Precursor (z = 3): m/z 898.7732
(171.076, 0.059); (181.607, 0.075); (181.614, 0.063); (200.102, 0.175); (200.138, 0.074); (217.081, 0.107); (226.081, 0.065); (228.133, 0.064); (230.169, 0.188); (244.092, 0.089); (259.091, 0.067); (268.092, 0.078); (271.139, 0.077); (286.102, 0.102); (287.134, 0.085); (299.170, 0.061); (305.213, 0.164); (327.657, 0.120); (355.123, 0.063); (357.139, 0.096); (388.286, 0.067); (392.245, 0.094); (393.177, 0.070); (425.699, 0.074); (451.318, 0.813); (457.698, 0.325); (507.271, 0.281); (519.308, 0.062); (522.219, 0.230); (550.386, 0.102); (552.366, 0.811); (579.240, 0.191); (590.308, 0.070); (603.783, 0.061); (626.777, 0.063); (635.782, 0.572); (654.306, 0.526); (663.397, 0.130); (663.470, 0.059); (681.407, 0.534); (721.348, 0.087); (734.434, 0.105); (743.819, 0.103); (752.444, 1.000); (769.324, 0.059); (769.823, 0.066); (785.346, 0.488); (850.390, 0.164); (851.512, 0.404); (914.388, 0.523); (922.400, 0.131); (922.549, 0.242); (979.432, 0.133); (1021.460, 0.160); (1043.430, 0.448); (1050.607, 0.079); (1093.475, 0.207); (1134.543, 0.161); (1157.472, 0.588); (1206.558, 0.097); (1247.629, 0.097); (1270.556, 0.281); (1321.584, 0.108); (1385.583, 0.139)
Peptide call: (+304.21)-SDM(+15.99)MEENIDTSAQAVAETK(+304.21)
Probability correct: 99%
Modifications: a TMTpro tag on the N-terminus, oxidation on M3 and a TMTpro tag on K19; Molecular formula: C98[13C]14H186N24[15N]4O43S2; Calculated mass: 2693.3021 Da; Precursor error: -1.6 ppm; Share of listed intensity explained: 73%; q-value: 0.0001; Protein: High mobility group nucleosome-binding domain-containing protein 5 (HMGN5, P82970); Protein positions: 49-67; Protein's organism: Homo sapiens; Order taken from the database: T10-A12
Labelled peaks:
* 451.318 = y1
* 552.366 = y2
* 681.407 = y3
* 752.444 = y4
* 851.512 = y5
* 922.549 = y6
* 1050.607 = y7
* 392.245 = b1
* 507.271 = b2
* 654.306 = b3
* 785.346 = b4
* 914.388 = b5
* 1043.430 = b6
* 1157.472 = b7
* 1270.556 = b8
* 1385.583 = b9
* 663.397 = y3-H2O
* 734.434 = y4-H2O
* 590.308 = b3-CH4SO
* 721.348 = b4-CH4SO
* 850.390 = b5-CH4SO
* 979.432 = b6-CH4SO
* 1093.475 = b7-CH4SO
* 1206.558 = b8-CH4SO
* 1321.584 = b9-CH4SO
* 200.102 = int. AQ
* 200.138 = int. NI-CO
* 217.081 = int. DT
* 226.081 = int. EN-H2O
* 228.133 = int. NI
* 244.092 = int. EN
* 259.091 = int. EE
* 271.139 = int. AQA
* 287.134 = int. SAQ
* 299.170 = int. QAV
* 305.213 = cleaved tag
Likely interfering peptide: (+304.21)-VDEDEEIIVK(+304.21) [z=2] - b2 519.308, y2 550.386, y3 663.470, b6 1021.460, b7 1134.543, b8 1247.629

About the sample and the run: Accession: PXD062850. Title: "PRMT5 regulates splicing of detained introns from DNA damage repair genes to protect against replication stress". The sample analysed here came from Homo sapiens. Proteins were proteolysed with trypsin. The instrument in this experiment was Orbitrap Eclipse; ions were fragmented by HCD.